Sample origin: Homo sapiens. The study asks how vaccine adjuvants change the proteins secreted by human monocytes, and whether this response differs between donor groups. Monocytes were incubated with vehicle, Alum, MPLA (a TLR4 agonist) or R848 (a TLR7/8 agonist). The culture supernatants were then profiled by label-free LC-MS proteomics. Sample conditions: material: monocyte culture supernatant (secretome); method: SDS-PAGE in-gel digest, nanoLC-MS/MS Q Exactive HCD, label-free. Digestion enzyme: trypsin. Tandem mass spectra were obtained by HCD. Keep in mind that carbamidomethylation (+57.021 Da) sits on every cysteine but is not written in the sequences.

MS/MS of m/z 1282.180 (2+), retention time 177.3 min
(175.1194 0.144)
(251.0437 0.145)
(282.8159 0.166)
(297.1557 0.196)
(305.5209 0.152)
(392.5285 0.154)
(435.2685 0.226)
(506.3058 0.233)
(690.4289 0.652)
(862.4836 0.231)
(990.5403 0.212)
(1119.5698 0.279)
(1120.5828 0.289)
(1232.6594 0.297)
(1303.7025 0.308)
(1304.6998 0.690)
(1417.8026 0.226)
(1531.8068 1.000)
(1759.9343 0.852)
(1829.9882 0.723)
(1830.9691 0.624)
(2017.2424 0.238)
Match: VNTFSALAN(deam)IDLALEQGDALALFR
Certainty: about even
Close rivals: VNTFSALANIDLALEQGDALALFR selected as M+1, about even
Protein: Ras GTPase-activating-like protein IQGAP1 (IQGAP1, P46940); Species: Homo sapiens; Precursor neutral mass: 2562.345 Da
Assignments for the leading candidate:
175.1194 → y1
435.2685 → y3
506.3058 → y4
690.4289 → y6
862.4836 → y8
990.5403 → y9
1119.5698 → y10
1232.6594 → y11
1303.7025 → y12
1531.8068 → y14
1759.9343 → y16
1830.9691 → y17
297.1557 → b3-H2O
1120.5828 → y10 isotope